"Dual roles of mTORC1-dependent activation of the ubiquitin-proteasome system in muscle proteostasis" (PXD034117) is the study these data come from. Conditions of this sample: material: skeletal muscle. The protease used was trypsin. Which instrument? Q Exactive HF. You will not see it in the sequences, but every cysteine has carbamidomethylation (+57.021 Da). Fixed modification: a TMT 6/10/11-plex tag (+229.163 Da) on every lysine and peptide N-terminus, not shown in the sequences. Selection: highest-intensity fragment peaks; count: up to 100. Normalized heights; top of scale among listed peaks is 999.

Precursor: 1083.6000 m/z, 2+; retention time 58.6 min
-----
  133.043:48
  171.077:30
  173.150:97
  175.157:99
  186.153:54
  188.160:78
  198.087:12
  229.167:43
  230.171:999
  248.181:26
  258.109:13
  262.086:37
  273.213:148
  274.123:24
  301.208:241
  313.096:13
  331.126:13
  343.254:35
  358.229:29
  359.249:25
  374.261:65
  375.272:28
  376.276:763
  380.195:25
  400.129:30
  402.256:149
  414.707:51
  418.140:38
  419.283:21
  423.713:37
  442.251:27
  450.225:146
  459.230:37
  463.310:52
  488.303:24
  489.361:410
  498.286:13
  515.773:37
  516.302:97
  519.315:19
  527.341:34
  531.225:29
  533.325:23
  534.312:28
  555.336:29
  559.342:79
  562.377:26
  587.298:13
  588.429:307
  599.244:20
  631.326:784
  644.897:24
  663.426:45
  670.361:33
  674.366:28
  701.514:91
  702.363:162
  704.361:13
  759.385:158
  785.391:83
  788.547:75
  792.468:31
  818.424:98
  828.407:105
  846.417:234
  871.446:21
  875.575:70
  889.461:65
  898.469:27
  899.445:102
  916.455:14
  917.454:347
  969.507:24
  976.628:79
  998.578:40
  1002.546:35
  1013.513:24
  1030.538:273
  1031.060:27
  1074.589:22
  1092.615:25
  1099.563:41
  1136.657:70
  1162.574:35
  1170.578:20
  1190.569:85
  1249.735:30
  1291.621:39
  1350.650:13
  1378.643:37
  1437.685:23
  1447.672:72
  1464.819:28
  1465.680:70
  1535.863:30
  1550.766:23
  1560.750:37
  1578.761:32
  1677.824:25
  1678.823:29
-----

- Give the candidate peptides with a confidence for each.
  ATNDAGSALCTSSIVIK, probability 99%

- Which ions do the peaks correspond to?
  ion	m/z
y1	376.28
y2	489.36
y3	588.43
y4	701.51
y5	788.55
y6	875.58
y7	976.63
y8	1136.66
y9	1249.74
y12	1464.82
y13	1535.86
b1	301.21
b2	402.26
b3	516.30
b4	631.33
b5	702.36
b6	759.39
b7	846.42
b8	917.45
b9	1030.54
b10	1190.57
b11	1291.62
b12	1378.64
b13	1465.68
b14	1578.76
b15	1677.82
y1-17	359.25
b3-18	498.29
b7-18	828.41
b8-18	899.45
b9-17	1013.51
b13-18	1447.67
b14-18	1560.75
a1	273.21
a2	374.26
a3	488.30
a5	674.37
a7	818.42
a8	889.46
a9	1002.55
a10	1162.57
a12	1350.65
a13	1437.69
a14	1550.77
parent-18^2+	1074.59
int CT	262.09
int LC	274.12
int TND	331.13
immonium C(cam)	133.04
intact tag	230.17
b15 isotope	1678.82